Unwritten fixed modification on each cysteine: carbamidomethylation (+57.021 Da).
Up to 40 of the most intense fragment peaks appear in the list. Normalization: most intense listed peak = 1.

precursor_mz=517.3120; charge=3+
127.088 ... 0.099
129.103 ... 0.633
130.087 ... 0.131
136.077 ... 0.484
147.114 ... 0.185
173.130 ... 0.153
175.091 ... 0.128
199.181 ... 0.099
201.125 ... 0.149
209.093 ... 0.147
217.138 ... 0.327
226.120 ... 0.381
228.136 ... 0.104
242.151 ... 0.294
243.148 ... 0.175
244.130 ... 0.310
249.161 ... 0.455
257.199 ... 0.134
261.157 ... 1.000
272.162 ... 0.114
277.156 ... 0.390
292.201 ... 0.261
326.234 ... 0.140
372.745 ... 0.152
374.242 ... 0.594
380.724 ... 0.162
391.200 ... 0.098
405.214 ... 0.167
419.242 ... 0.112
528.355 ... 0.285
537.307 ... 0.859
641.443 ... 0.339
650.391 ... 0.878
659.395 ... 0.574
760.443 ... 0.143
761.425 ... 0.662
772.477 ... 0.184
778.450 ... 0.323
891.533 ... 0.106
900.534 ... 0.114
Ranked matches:
1) KKSLAMLQLYINK: 99%
Elemental formula: C71H124N18O18S
Calculated monoisotopic mass: 1548.9062 Da
Share of listed intensity explained: 79%
From protein: Glomulin (GLMN, Q92990)
Protein's organism: Homo sapiens
Precursor neutral mass: 1548.914 Da
Stretches of unproven order: S3-A5
Marked peaks: 129.10 is b2++, 130.09 is y1-NH3+, 136.08 is imm. Y, 147.11 is y1+, 173.13 is SL-CO internal, 201.13 is SL internal, 228.14 is IN internal, 242.15 is LQ internal, 243.15 is y2-H2O+, 244.13 is y2-NH3+, 249.16 is LY-CO internal, 257.20 is b2+, 261.16 is y2+, 272.16 is SLA internal, 277.16 is LY internal, 374.24 is y3+, 391.20 is YIN internal, 405.21 is QLY internal, 528.36 is b5+, 537.31 is y4+, 650.39 is y5+, 659.40 is b6+, 761.43 is y6-NH3+, 772.48 is b7+, 778.45 is y6+, 891.53 is y7+, 900.53 is b8+

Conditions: Organism of origin: Homo sapiens. Protein digestion was performed with trypsin. Tandem mass spectra were obtained by HCD.